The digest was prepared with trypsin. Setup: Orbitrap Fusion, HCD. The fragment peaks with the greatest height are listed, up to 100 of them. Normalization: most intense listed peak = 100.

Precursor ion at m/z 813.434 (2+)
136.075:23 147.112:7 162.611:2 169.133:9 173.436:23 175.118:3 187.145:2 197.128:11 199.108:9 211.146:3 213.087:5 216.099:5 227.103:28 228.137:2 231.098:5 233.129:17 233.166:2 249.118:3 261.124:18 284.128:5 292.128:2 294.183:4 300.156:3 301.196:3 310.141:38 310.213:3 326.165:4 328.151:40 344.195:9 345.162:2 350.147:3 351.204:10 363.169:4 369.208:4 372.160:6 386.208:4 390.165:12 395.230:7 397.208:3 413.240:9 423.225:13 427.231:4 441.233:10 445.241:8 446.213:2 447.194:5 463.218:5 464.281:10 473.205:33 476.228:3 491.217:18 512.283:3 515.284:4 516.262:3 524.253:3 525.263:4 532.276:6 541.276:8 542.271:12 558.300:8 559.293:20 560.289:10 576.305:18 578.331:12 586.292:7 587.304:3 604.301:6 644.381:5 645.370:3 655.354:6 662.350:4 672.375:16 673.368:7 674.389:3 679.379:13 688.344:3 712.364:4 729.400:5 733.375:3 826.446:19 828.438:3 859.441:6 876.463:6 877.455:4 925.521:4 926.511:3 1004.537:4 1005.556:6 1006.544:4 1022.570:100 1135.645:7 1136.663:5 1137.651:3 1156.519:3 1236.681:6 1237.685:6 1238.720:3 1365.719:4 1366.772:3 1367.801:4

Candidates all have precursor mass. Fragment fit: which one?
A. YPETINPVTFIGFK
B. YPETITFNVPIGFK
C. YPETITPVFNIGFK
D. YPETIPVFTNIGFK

(D)
Matched ions (b and y): 12 for A, 12 for B, 13 for C and 16 for D.

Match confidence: confident
Peak annotations: 1022.57 y(9), 328.15 int(PET), 310.14 int(PET-H2O), 473.21 b(4)-H2O, 227.10 int(PE), 136.08 Y immonium, 826.45 y(7), 491.22 b(4), 576.31 a(5), 261.12 b(2), 233.13 a(2), 672.38 int(PVFTNI), 679.38 y(6), 578.33 y(5), 390.17 b(3), 197.13 int(PV), 351.20 y(3), 464.28 y(4), 441.23 int(PETI), 169.13 int(PV-CO), 344.20 int(PVF), 199.11 int(PE-CO), 147.11 y(1), 1135.65 y(10), 586.29 b(5)-H2O, 1005.56 y(9)-NH3, 604.30 b(5), 1237.69 y(11) M+1, 1236.68 y(11), 372.16 b(3)-H2O, 216.10 int(TN), 231.10 int(ET), 463.22 a(4), 213.09 int(ET-H2O), 294.18 y(2), 925.52 y(8), 1365.72 y(12), 363.17 int(FTN), 662.35 y(6)-NH3, 310.21 int(IPV), 211.15 int(IP), 228.14 int(NI)